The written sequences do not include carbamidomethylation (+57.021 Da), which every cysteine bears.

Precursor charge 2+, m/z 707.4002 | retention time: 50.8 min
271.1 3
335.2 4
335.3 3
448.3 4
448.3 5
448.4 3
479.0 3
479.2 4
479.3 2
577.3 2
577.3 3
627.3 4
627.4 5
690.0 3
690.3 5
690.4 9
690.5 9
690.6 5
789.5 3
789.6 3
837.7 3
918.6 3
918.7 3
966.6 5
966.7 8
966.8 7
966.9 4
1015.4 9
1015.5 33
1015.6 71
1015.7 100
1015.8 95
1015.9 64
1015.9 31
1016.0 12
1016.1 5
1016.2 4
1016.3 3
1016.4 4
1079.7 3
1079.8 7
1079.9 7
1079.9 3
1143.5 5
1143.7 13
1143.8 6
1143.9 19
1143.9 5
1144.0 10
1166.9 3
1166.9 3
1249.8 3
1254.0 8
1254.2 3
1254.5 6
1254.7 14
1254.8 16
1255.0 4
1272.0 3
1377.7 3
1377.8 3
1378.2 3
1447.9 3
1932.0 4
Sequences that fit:
* AAQKPEVLEISTK (99%)
Modified residues: none
Calculated mass: 1412.7875 Da
Explained intensity: 28%
Cleavages seen: 10 of 12
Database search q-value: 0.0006
From protein: Large ribosomal subunit protein uL13 (rplM, Q6MSQ6)
Cleavage: one end was not made by the enzyme
Order taken from the database: T12-K13
Ions assigned:
335.2	y3+
448.3	y4+
479.3	b5-NH3+
577.3	y5+
690.5	y6+
789.6	y7+
837.7	b8+
918.7	y8+
966.7	b9+
1015.7	y9+
1079.9	b10+
1143.9	y10+
1166.9	b11+
1249.8	b12-H2O+
1254.0	y11-H2O+
1254.8	y11-NH3+
1272.0	y11+

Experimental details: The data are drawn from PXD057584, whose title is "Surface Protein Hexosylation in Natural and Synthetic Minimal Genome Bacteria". Species listed for the study: Mycoplasmoides genitalium G37 and Mycoplasma mycoides subsp. capri str. GM12. Sample conditions: strain: JCVI-Syn3A; material: membrane-enriched cell fraction; genotype: synthetic minimal genome; medium: SP4 medium with 3 mg/mL maltose; time: stationary phase; extract: trypsin/Lys-C digest, C18 cleanup. For digestion, trypsin was used. Mass spectrometer used: LTQ Orbitrap Velos Pro. MS2 resolution: low (0.5 m/z tolerance).